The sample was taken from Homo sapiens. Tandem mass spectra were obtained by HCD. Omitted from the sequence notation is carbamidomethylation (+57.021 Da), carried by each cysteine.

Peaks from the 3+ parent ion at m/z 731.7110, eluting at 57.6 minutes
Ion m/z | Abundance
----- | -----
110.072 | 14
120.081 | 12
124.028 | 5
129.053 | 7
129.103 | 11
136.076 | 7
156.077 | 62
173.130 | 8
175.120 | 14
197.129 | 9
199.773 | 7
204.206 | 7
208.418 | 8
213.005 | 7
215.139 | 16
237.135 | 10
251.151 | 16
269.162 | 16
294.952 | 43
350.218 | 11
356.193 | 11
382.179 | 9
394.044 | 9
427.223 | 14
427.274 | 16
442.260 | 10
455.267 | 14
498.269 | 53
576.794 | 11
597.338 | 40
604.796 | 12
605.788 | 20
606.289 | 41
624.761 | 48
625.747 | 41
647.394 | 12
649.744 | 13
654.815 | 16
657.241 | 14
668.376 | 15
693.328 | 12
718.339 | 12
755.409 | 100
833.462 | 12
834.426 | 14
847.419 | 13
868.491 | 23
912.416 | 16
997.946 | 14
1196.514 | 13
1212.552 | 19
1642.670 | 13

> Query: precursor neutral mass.
Neutral mass = 3 × (m/z − 1.00728) = 2192.111 Da.

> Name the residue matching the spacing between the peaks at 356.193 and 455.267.
gap=99.074; residue=valine (V); residue mass=99.068

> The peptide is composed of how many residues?
The peptide is 23 residues long.

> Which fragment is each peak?
156.077: y1 +H | 269.162: y2 +L | 498.269: y5 +ASA | 597.338: y6 +V | 668.376: y7 +A | 755.409: y8 +S | 868.491: y9 +L | 356.193: b4 | 455.267: b5 +V | 1212.552: b13 | 251.151: y2-H2O | 110.072: imm(H)

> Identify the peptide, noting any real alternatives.
GLQGVGPGSNDETLLSAVASALH
Match probability: 0.99

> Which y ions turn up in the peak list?
y1, y2, y5, y6, y7, y8 and y9.

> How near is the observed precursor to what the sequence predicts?
Compared with the calculated m/z (731.7097), the error amounts to +1.8 ppm.

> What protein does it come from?
Methyl-CpG-binding domain protein 2 (MBD2, Q9UBB5), residues 308 to 330.